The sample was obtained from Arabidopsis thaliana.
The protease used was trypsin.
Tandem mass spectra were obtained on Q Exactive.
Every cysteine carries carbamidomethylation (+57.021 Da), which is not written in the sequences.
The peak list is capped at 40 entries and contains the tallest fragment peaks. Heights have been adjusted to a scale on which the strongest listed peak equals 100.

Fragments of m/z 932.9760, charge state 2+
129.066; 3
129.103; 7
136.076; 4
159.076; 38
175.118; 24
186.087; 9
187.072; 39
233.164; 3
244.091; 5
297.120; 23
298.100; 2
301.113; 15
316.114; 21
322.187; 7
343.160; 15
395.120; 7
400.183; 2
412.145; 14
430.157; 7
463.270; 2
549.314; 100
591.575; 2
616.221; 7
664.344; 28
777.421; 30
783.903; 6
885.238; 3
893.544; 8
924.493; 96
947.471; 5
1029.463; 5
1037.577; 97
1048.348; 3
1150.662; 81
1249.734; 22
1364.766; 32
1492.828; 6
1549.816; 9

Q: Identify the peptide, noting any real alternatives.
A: DAEGQDVLLFIDNIFR
Conf.: secure

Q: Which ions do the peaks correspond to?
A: 175.118 y1; 322.187 y2; 549.314 y4; 664.344 y5; 777.421 y6; 924.493 y7; 1037.577 y8; 1150.662 y9; 1249.734 y10; 1364.766 y11; 1492.828 y12; 1549.816 y13; 187.072 b2; 316.114 b3; 616.221 b6; 298.100 b3-H2O; 159.076 a2; 186.087 internal-GQ; 244.091 internal-QD; 301.113 internal-GQD; 343.160 internal-QDV; 400.183 internal-GQDV; 430.157 internal-EGQD

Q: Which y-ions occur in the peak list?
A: y1, y2, y4, y5, y6, y7, y8, y9, y10, y11, y12 and y13.